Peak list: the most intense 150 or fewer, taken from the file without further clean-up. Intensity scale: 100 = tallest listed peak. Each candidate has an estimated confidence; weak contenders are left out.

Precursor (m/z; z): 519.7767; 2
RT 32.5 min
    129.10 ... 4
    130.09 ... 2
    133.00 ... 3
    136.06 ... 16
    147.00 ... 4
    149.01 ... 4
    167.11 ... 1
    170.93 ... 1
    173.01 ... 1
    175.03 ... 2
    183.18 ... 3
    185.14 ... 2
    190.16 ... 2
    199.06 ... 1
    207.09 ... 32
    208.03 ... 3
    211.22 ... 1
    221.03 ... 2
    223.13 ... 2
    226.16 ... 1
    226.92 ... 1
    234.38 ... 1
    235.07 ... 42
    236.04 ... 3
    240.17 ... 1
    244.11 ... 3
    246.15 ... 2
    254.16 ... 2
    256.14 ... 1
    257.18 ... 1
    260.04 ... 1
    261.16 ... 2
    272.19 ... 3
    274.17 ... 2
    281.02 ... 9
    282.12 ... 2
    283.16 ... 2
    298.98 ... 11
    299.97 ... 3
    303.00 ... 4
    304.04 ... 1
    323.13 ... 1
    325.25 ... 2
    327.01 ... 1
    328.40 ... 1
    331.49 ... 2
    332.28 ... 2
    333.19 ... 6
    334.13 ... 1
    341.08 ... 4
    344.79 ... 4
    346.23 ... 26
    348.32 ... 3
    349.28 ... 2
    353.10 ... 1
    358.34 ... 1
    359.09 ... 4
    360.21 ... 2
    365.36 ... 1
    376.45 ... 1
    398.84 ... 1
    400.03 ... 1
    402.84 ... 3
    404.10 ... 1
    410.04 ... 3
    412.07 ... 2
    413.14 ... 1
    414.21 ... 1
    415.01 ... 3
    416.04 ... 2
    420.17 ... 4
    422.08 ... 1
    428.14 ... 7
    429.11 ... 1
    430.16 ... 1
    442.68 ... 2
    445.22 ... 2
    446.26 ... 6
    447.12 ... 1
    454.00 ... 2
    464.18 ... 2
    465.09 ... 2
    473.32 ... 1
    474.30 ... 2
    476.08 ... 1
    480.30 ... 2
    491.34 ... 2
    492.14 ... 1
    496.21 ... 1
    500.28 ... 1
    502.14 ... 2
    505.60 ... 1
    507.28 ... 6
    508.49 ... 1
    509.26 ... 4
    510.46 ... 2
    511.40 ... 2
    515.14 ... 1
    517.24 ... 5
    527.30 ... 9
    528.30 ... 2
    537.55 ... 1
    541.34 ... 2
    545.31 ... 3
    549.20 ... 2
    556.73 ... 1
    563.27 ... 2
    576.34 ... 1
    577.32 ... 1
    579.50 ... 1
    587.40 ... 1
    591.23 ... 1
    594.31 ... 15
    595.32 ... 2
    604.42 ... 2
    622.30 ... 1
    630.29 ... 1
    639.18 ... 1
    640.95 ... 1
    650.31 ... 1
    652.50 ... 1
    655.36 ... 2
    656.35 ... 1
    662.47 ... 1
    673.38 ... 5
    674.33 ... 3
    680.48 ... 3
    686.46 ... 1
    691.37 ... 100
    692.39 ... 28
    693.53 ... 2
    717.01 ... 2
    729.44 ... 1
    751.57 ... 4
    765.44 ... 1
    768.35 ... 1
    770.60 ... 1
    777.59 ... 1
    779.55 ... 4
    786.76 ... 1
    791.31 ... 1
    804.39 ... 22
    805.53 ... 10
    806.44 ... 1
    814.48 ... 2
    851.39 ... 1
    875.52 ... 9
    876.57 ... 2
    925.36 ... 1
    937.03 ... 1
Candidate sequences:
* YALPSSSSVK (99%)
PTMs: none; Chemical formula: C46H75N11O16; Monoisotopic mass: 1037.5393 Da; Error: -0.5 ppm; Matched intensity: 52%; Order not fixed by the main ion series: S8-K10
Peak identities: 129.10 -> y_1-H2O, 207.09 -> a_2, 235.07 -> b_2, 333.19 -> y_3, 346.23 -> y_7^2+, 348.32 -> b_3, 420.17 -> y_4, 507.28 -> y_5, 594.31 -> y_6, 595.32 -> y_6 isotope, 673.38 -> y_7-H2O, 691.37 -> y_7, 692.39 -> y_7 isotope, 804.39 -> y_8, 805.53 -> y_8 isotope, 875.52 -> y_9, 876.57 -> y_9 isotope

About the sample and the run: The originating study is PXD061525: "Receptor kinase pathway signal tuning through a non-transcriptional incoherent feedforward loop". The sample was sourced from Arabidopsis thaliana. The sample: treatment: CLE45 peptide; material: roots; dose: 20 nM; time: 3 h treatment; extract: anti-GFP immunoprecipitate, gel lane 15-250 kDa. The protease here was trypsin. Data were collected on Orbitrap Fusion. Fragment m/z values are accurate only to about 0.5.